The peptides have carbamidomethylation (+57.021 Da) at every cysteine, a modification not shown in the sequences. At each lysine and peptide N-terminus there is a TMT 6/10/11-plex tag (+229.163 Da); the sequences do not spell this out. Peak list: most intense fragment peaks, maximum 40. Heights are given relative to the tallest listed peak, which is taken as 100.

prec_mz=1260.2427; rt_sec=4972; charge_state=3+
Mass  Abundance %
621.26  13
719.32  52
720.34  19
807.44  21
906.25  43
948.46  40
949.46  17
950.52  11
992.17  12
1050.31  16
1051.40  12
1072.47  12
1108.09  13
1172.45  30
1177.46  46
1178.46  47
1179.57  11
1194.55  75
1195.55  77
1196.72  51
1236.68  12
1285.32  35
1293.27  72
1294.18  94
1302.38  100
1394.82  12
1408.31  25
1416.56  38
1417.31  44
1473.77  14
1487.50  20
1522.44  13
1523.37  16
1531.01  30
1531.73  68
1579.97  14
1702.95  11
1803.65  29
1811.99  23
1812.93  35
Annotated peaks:
621.26	y3+
807.44	y4+
1194.55	y8+
1416.56	y20++
1473.77	y21++
1531.01	y22++
719.32	b4+
948.46	b6+
1177.46	b8+
1293.27	b18++
1579.97	b23++
906.25	b11++ or y19+++
720.34	b4+ M+1
949.46	b6+ M+1
Peptide call: STWDNDNDKFEGNCAEQDGSGWWMNK (prob. 0.90)
Modified residues: only the fixed ones
Precursor error: +0.8 ppm
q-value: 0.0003
From protein: Fibrinogen gamma chain (FGG, P02679)
Species: Homo sapiens
Observed mass: 3777.706 Da

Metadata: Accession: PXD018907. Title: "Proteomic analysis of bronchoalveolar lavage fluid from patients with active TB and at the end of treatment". In terms of species, the sample is from Homo sapiens. Recorded for this sample: material: bronchoalveolar lavage fluid supernatant; mixed groups: active TB pretreatment and end of treatment in one TMT set; extract: albumin and IgG depleted, C18 StageTip fractionated peptides; fraction: fraction 5. Protease: trypsin. MS/MS on Orbitrap Fusion Lumos, fragmentation by CID. Fragments were measured at unit resolution, so match them within 0.5 m/z.